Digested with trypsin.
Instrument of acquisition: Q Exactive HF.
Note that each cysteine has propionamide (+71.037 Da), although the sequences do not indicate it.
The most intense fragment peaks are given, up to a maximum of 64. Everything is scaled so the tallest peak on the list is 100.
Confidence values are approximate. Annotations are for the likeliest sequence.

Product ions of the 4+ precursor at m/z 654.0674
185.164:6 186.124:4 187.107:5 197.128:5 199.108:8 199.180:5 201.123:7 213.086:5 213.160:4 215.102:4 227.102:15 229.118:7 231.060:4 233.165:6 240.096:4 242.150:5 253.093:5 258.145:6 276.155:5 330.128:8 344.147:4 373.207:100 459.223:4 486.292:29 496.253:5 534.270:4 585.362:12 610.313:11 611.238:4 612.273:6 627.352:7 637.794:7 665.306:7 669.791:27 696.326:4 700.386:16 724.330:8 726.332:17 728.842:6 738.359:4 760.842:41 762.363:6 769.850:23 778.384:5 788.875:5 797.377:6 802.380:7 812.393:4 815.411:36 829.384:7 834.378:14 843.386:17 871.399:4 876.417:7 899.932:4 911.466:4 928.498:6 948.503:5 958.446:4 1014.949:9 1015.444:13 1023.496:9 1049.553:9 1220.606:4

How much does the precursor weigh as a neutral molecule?
It comes to 2612.240 Da, via (m/z − 1.00728) × 4.

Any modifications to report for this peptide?
Yes, the peptide is modified: oxidation on M3.

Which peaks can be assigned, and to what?
276.155  y2
373.207  y3
187.107  y3^2
486.292  y4
585.362  y5
700.386  y6
815.411  y7
928.498  y8
186.124  b2
724.330  b6
871.399  b7
958.446  b8
612.273  b10^2
669.791  b11^2
726.332  b12^2
769.850  b13^2
843.386  b14^2
899.932  b15^2
1014.949  b17^2
258.145  y2-H2O
911.466  y8-NH3
760.842  b13-H2O^2
834.378  b14-H2O^2
185.164  internal VI-CO
199.108  internal PE-CO
201.123  internal LS
213.160  internal VI
215.102  internal DV
227.102  internal PE
229.118  internal DL
231.060  internal DD
253.093  internal HD
330.128  internal DDV
344.147  internal LDD
1015.444  b17^2 isotope

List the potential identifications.
1. KGM[Oxidation]DYLFSQHDLSFLDDVIPEK (confidence 0.99)